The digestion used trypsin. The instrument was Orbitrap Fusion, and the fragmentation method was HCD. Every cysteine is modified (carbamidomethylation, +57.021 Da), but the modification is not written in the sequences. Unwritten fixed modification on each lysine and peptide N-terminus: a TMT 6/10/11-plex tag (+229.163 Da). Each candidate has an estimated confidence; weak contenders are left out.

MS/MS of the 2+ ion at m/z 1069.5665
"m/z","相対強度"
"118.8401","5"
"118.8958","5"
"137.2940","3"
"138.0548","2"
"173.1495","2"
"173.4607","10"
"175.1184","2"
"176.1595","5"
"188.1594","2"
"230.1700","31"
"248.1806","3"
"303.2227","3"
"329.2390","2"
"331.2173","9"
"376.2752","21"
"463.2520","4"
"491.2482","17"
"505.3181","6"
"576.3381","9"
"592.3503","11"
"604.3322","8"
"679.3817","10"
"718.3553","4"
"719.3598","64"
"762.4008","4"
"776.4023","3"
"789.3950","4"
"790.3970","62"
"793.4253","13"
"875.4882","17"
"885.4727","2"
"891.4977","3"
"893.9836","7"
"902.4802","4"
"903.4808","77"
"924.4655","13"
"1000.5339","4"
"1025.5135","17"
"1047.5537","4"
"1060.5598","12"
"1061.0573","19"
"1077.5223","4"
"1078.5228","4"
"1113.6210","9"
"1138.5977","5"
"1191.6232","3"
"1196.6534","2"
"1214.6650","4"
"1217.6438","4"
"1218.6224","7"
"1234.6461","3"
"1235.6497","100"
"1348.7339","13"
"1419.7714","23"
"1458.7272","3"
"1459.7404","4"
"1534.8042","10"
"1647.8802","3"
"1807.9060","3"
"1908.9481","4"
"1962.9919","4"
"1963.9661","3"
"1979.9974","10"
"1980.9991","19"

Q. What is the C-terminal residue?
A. K (lysine).

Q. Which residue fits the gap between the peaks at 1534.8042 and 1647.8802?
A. Gap 113.0760: leucine or isoleucine (L/I), residue mass 113.0841.

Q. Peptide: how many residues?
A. A total of 15 residues.

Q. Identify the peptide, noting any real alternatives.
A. TCIDALPLTMNSSEK (prob. 99%)

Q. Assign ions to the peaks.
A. 1235.6497 -> y9 | 903.4808 -> b6 | 719.3598 -> b4 | 790.3970 -> b5 | 230.1700 -> intact tag | 1419.7714 -> y11 | 376.2752 -> y1 | 1061.0573 -> parent-NH3(2+) | 1025.5135 -> y7 | 491.2482 -> b2 | 875.4882 -> a6 | 1348.7339 -> y10 | 924.4655 -> y6 | 793.4253 -> y5 | 1060.5598 -> parent-H2O(2+) | 592.3503 -> y3 | 679.3817 -> y4 | 1534.8042 -> y12 | 331.2173 -> b1 | 1113.6210 -> b8 | 576.3381 -> a3 | 604.3322 -> b3 | 1218.6224 -> y9-NH3 | 505.3181 -> y2 | 1138.5977 -> y8 | 1214.6650 -> b9 | 762.4008 -> a5 | 1217.6438 -> y9-H2O | 1459.7404 -> b11 | 463.2520 -> a2 | 1000.5339 -> b7 | 1807.9060 -> y14 | 1647.8802 -> y13 | 303.2227 -> a1 | 776.4023 -> y5-NH3 | 1196.6534 -> b9-H2O | 885.4727 -> b6-H2O